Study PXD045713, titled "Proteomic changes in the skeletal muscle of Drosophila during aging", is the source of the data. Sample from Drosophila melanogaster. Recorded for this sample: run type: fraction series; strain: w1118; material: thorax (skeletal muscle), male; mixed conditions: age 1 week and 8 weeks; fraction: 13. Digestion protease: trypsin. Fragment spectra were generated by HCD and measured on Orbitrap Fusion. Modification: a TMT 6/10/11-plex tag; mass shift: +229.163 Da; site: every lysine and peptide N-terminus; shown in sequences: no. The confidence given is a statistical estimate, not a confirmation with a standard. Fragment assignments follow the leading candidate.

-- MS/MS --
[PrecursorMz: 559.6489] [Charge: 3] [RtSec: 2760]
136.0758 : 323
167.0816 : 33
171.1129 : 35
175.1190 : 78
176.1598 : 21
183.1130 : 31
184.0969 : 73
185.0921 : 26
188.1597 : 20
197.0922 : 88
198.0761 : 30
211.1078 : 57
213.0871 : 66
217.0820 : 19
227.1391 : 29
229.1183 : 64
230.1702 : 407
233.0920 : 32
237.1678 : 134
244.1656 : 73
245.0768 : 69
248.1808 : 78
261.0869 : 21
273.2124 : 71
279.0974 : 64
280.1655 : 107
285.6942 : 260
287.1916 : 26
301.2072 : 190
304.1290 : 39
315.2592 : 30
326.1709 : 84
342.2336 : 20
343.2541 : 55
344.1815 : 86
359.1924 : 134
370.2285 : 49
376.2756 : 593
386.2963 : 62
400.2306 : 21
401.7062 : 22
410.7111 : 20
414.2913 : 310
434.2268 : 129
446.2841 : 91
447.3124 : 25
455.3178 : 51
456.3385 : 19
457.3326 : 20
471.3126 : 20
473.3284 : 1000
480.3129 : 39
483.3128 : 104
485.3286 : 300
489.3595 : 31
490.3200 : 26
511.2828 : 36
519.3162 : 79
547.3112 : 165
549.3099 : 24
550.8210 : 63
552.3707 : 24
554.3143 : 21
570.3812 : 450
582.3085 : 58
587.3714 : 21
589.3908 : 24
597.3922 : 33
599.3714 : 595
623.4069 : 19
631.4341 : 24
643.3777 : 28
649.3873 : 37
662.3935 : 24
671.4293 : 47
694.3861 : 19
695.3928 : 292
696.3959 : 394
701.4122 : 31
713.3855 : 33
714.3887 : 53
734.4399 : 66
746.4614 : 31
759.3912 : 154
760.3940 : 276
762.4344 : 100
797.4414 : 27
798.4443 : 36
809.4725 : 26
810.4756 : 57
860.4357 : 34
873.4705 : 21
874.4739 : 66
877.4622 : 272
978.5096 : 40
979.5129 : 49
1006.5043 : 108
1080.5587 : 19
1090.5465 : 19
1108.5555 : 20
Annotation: Imm-Y (136.0758), int. DE-CO (217.0820), cleaved tag (230.1702), y2++ (237.1678), int. DE (245.0768), a1+ (273.2124), int. YD (279.0974), y3++ (285.6942), b1+ (301.2072), y1+ (376.2756), a2+ (386.2963), b2+ (414.2913), y2-H2O+ (455.3178), a3+ (457.3326), y2+ (473.3284), b3+ (485.3286), y3-H2O+ (552.3707), y3+ (570.3812), b4+ (599.3714), y4+ (671.4293), a5+ (734.4399), b5+ (762.4344), b6-NH3+ (860.4357), b6+ (877.4622), a7+ (978.5096), a7+ 13C (979.5129), b7+ (1006.5043)
Proposed sequence: AIANYDETPPK
Conf.: 0.99
Chemical formula: C70[13C]8H123N15[15N]2O23 | Calculated monoisotopic mass: 1675.9187 Da | Precursor mass error: +3.7 ppm | Protein: Multiple inositol polyphosphate phosphatase 1 (Mipp2, O96420) | Position in protein: 47-57